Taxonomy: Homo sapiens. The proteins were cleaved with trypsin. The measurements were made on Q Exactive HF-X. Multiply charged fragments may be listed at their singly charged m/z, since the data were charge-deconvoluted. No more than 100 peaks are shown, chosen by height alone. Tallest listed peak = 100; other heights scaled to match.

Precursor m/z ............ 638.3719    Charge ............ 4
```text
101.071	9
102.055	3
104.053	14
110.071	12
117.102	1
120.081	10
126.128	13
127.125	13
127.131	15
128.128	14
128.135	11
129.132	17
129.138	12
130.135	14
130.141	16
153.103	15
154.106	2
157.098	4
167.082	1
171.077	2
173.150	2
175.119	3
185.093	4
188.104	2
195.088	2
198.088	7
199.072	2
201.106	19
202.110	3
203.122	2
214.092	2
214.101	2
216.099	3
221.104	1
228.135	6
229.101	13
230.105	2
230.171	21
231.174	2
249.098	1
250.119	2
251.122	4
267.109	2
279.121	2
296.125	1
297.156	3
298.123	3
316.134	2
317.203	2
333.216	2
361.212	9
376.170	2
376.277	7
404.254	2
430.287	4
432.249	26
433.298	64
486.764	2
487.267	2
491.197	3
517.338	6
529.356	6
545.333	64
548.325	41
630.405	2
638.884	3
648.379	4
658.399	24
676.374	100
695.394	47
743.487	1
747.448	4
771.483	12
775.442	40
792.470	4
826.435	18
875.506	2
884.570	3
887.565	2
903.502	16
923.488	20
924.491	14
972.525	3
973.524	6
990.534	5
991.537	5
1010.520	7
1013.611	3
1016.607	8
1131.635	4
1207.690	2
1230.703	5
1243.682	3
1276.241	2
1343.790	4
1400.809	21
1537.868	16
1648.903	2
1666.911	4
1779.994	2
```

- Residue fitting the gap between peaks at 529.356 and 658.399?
  gap=129.043; residue=glutamate (E); residue mass=129.043

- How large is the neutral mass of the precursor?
  Computed: 2549.458 Da. Method: (m/z − 1.00728) × 4.

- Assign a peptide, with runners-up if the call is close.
  [+229.1629]-SLVEIIEHGLVDEQQK[+229.1629]VR
Posterior probability: 99%

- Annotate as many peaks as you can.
  175.119 (y1) | 887.565 (y5) | 1016.607 (y6) | 1131.635 (y7) | 1230.703 (y8) | 1343.790 (y9) | 1400.809 (y10) | 1537.868 (y11) | 1666.911 (y12) | 1779.994 (y13) | 317.203 (b1) | 430.287 (b2) | 529.356 (b3) | 658.399 (b4) | 771.483 (b5) | 884.570 (b6) | 1013.611 (b7) | 1207.690 (b9) | 1648.903 (y12-H2O) | 630.405 (a4) | 743.487 (a5) | 101.071 (imm(Q)) | 102.055 (imm(E)) | 110.071 (imm(H)) | 230.171 (whole tag) | 126.128 (reporter) | 127.125 (reporter) | 127.131 (reporter) | 128.128 (reporter) | 128.135 (reporter) | 129.132 (reporter) | 129.138 (reporter) | 130.135 (reporter) | 130.141 (reporter) | 231.174 (whole tag isotope)